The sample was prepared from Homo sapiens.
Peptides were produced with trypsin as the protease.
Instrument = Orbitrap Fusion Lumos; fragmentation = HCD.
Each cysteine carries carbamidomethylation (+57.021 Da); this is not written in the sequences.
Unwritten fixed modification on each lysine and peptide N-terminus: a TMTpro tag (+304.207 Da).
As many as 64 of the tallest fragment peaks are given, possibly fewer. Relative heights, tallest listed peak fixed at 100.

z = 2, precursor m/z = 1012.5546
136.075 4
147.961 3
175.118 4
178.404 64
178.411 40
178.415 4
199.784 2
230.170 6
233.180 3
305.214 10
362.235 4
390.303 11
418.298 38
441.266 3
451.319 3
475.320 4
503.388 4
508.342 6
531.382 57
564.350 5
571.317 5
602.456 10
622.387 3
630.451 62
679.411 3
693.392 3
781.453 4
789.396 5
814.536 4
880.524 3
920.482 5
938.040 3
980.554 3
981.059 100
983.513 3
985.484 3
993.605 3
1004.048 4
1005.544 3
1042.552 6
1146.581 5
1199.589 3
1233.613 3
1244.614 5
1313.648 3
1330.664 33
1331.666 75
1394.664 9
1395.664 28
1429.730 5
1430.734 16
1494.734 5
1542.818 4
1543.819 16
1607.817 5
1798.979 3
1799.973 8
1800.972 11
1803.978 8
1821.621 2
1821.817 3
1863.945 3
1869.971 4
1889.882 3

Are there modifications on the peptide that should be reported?
Yes, as follows: oxidation on M9.

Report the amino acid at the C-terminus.
R = arginine.

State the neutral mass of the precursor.
The m/z less the proton mass (1.00728), all multiplied by 2, is 2023.095 Da.

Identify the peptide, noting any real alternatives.
1) LLVPSPEGM(ox)SEIYLR	99%

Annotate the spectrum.
136.075  imm(Y)
175.118  y(1)
305.214  intact tag
390.303  a(1)
418.298  b(1)
503.388  a(2)
531.382  b(2)
564.350  y(4)
602.456  a(3)
630.451  b(3)
693.392  y(5)
814.536  b(5)
920.482  y(8)-CH4SO
980.554  prec-CH4SO^2+
1004.048  prec-NH3^2+
1146.581  y(10)-CH4SO
1233.613  y(11)-CH4SO
1330.664  y(12)-CH4SO
1394.664  y(12)
1429.730  y(13)-CH4SO
1542.818  y(14)-CH4SO

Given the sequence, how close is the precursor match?
The calculated value is m/z 1012.5565, and the resulting error is -1.9 ppm.

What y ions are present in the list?
y1, y4, y5 and y12.